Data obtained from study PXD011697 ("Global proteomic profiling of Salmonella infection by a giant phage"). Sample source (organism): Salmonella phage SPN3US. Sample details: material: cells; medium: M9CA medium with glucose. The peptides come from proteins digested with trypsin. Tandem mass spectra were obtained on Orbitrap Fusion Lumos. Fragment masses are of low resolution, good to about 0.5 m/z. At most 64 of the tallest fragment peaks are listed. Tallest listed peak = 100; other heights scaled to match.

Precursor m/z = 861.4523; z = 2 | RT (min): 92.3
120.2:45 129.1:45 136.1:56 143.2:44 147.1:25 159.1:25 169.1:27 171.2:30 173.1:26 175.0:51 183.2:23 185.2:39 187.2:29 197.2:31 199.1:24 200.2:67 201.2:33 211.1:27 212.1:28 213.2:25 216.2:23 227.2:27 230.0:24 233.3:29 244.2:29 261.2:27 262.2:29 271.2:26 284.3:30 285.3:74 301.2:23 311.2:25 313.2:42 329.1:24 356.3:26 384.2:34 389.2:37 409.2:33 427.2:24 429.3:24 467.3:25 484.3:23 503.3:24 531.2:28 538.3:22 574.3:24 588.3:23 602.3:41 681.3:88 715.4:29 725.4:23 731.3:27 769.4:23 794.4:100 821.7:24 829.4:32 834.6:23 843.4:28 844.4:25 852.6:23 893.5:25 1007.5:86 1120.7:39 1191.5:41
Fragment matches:
794.4,y7
681.3,y6
1007.5,y9
200.2,b3
129.1,y1-H2O
120.2,F immonium
143.2,b2
313.2,b4
1191.5,y11
602.3,b7
1120.7,y10
384.2,b5
409.2,y3
829.4,b9
715.4,b8
262.2,y2
244.2,y2-H2O
531.2,b6
356.3,a5
893.5,y8
147.1,y1
574.3,a7
503.3,a6
852.6,prec-H2O++
Top hit: AAGIAM(ox)AINVLGSQFDK
Assignment confidence: leaning, 75%
Lower-ranked matches: AAGIAM(ox)ALNVLGSQFDK - doubtful, 20%